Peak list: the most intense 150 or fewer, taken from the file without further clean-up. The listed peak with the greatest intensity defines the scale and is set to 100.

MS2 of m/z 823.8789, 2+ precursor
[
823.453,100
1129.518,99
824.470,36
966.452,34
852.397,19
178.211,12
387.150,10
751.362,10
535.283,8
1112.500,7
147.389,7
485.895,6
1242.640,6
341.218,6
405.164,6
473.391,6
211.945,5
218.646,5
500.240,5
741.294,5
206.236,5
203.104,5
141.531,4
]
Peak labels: 203.104 = b2, 387.150 = b4-H2O, 405.164 = b4, 500.240 = b5-H2O, 535.283 = y5, 751.362 = y7, 966.452 = y9, 1112.500 = y10-NH3, 1129.518 = y10
Top hit: TTDSIYNTTDTTASR
Reliability: firm, 99%
Theoretical neutral mass: 1645.7431 Da
Mass error: +0.1 ppm
Bonds covered: 6 of 14
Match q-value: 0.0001
From protein: Origin recognition complex subunit 4 (LOC113504114, A0A7E5WMR3)
Residues: 435-449
Organism: Trichoplusia ni
Order not fixed by the main ion series: D3-S4, N7-T8, T9-D10, T11-R15

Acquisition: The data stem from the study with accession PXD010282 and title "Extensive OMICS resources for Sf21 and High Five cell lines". Species listed for the study: Spodoptera frugiperda and Trichoplusia ni. Sample details: strain: High Five; material: cells; extract: tryptic peptides, high pH reversed-phase prefractionated; method: MaxQuant Andromeda peak list, HCD FTMS. For digestion, trypsin was used. The peak lists were processed by MaxQuant, which moves fragments of known charge to their 1+ m/z.